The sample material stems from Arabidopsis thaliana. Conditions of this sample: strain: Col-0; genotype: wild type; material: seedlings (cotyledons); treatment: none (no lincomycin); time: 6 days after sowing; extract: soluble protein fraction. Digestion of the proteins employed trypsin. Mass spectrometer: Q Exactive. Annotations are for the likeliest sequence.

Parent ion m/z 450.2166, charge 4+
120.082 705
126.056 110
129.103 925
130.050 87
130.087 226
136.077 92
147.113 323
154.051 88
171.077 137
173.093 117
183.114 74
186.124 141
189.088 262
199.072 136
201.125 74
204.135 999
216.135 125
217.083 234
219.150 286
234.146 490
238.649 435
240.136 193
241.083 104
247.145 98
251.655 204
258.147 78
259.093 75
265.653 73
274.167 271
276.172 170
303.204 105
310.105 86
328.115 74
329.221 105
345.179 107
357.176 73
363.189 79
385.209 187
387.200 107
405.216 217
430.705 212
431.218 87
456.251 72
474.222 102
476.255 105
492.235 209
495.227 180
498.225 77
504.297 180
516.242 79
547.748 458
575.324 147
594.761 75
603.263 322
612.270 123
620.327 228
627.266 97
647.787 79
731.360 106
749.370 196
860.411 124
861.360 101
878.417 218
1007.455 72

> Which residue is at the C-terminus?
Lysine, i.e. K.

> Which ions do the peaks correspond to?
147.113	y1
234.146	y2
363.189	y3
492.235	y4
620.327	y5
749.370	y6
878.417	y7
1007.455	y8
547.748	y9++
612.270	y10++
647.787	y11++
276.172	b2
405.216	b3
575.324	b5
129.103	y1-H2O
130.087	y1-NH3
216.135	y2-H2O
345.179	y3-H2O
173.093	y3-H2O++
474.222	y4-H2O
731.360	y6-H2O
860.411	y7-H2O
430.705	y7-H2O++
495.227	y8-H2O++
603.263	y10-H2O++
387.200	b3-H2O
516.242	b9-H2O++
189.088	internal-ES-CO
199.072	internal-ES-H2O
217.083	internal-ES
240.136	internal-KE-H2O
241.083	internal-EE-H2O
258.147	internal-KE
259.093	internal-EE
120.082	imm F

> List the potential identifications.
FKEVAESEEEKEESK [firm]

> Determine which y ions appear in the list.
y1, y2, y3, y4, y5, y6, y7, y8, y9, y10 and y11.